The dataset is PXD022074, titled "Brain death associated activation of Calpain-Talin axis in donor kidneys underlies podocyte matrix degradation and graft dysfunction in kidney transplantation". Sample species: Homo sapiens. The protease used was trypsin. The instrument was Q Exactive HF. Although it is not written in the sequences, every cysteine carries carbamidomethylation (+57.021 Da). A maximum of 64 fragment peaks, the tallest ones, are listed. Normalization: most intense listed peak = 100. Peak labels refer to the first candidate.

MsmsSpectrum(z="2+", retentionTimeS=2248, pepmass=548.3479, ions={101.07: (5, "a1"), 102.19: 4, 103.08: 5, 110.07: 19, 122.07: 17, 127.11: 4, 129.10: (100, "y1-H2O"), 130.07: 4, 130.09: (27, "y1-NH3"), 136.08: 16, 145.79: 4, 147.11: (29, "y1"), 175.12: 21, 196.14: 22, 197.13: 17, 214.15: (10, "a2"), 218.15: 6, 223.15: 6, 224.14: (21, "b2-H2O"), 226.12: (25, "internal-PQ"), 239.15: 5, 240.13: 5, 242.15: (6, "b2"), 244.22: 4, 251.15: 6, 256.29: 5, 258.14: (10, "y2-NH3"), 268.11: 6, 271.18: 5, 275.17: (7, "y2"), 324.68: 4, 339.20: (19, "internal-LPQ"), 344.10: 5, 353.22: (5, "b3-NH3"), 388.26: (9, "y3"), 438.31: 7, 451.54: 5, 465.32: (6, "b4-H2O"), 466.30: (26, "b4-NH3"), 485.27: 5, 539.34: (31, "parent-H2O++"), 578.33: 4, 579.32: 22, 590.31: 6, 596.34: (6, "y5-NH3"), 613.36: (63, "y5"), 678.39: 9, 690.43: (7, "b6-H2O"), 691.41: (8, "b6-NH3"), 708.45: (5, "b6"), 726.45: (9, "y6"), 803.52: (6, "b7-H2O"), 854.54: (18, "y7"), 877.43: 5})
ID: QLKLPQIQK [99%]
Elemental formula: C50H90N14O13; Theoretical neutral mass: 1094.6812 Da; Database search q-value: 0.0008; Species: Homo sapiens; Observed mass: 1094.681 Da; Residues the ladder does not order: Q1-L2, P5-Q6